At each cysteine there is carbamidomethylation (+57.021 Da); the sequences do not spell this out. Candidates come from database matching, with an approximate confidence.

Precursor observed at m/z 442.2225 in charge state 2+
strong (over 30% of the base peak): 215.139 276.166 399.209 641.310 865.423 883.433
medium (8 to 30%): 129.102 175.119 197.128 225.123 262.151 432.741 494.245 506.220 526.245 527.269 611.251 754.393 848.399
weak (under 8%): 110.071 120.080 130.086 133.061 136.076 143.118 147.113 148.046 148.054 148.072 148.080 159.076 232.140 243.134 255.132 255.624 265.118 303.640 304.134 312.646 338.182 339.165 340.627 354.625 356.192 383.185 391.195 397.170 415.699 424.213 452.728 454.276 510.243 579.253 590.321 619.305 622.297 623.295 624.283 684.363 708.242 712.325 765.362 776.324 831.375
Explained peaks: 175.12: y1, 262.15: y2, 399.21: y3, 527.27: y4, 641.31: y5, 754.39: y6, 243.13: b2, 622.30: b5, 510.24: y4-NH3, 255.13: y4-H2O 2+, 255.62: y4-NH3 2+, 623.30: y5-H2O, 624.28: y5-NH3, 312.65: y5-NH3 2+, 225.12: b2-H2O, 339.17: b3-H2O, 215.14: a2, 883.43: precursor, 356.19: LNQ internal, 110.07: imm(H)
Rank 1: ELNQHSR (near certain, 99%)
Chemical formula: C35H58N14O13 | Theoretical neutral mass: 882.4308 Da | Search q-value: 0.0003 | Stretches of unproven order: none

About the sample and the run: This sample is of Mus musculus origin. The sample: material: CD4+ effector T cells; extract: Strep-Tactin affinity purification of PD-1 complexes. The protease used was trypsin. Recorded on Orbitrap Fusion Lumos. The software merged each recognised isotope cluster into one peak at charge 1.